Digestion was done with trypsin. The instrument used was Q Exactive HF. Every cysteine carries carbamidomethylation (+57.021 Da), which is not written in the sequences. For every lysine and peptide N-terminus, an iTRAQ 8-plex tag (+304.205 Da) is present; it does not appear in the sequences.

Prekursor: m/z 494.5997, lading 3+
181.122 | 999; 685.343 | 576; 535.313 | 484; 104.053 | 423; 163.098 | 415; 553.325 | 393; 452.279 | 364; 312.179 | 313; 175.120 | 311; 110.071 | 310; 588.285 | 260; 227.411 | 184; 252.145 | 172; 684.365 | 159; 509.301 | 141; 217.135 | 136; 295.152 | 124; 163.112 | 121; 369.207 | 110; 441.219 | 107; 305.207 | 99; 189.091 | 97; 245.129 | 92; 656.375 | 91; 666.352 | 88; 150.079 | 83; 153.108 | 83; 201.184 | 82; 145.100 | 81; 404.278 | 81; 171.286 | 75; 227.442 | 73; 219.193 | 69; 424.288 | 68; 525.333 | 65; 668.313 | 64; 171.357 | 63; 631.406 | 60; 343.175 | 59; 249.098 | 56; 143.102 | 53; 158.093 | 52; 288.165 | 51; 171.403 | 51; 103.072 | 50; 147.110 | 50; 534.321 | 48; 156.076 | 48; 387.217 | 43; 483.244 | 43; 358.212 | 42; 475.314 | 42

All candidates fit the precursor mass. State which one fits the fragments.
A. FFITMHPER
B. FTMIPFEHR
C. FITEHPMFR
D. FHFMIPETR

B
b and y ions matched to peaks: 2 for A, 9 for B, 2 for C and 2 for D.

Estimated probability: 99%
What each peak is: 685.343 is y5+ | 535.313 is b2-H2O+ | 104.053 is imm(M) | 553.325 is b2+ | 452.279 is b1+ | 312.179 is y2+ | 175.120 is y1+ | 110.071 is imm(H) | 588.285 is y4+ | 684.365 is b3+ | 217.135 is internal-MI-CO | 295.152 is y2-NH3+ | 441.219 is y3+ | 245.129 is internal-MI | 656.375 is a3+ | 666.352 is b3-H2O+ | 424.288 is a1+ | 525.333 is a2+ | 668.313 is y5-NH3+ | 343.175 is y5++ | 158.093 is y1-NH3+ | 358.212 is internal-IPF